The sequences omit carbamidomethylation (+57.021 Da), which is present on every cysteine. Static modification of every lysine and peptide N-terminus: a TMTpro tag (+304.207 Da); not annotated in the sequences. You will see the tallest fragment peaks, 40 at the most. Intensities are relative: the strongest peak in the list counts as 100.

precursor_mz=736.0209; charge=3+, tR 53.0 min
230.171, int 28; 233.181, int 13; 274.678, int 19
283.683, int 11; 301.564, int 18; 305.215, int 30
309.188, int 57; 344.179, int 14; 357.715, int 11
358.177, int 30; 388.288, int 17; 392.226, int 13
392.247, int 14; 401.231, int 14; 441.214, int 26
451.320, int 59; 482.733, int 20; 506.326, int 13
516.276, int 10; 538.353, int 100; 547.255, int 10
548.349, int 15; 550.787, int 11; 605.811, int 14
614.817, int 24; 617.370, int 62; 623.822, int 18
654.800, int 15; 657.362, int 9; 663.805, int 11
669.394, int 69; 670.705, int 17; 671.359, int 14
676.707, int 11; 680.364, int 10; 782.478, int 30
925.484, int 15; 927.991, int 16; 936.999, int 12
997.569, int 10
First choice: SRS(ph)PS(ph)TESQLMSK (possible); or SRS(ph)PSTES(ph)QLMSK (unlikely); or SRS(ph)PST(ph)ESQLMSK (unlikely)
Positional isomers that this scan does not fully resolve.
From protein: Beta-adducin (Add2, Q9QYB8) | Residues: 528-540 | Species: Mus musculus | Measured neutral mass: 2205.041 Da
Marked peaks (first sequence): b2^2 (274.678), whole tag (305.215), b3-98^2 (309.188), b4-98^2 (357.715), b3^2 (358.177), b1 (392.247), b5-98^2 (441.214), y1 (451.320), y2 (538.353), b2 (548.349), b3-98 (617.370), b9-98^2 (663.805), y3 (669.394), y4 (782.478), y6 (997.569)

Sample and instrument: Sample: Mus musculus. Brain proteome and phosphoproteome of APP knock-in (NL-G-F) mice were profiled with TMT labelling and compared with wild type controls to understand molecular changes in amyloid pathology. The digestion used trypsin. Instrument: Q Exactive HF (fragmentation by HCD).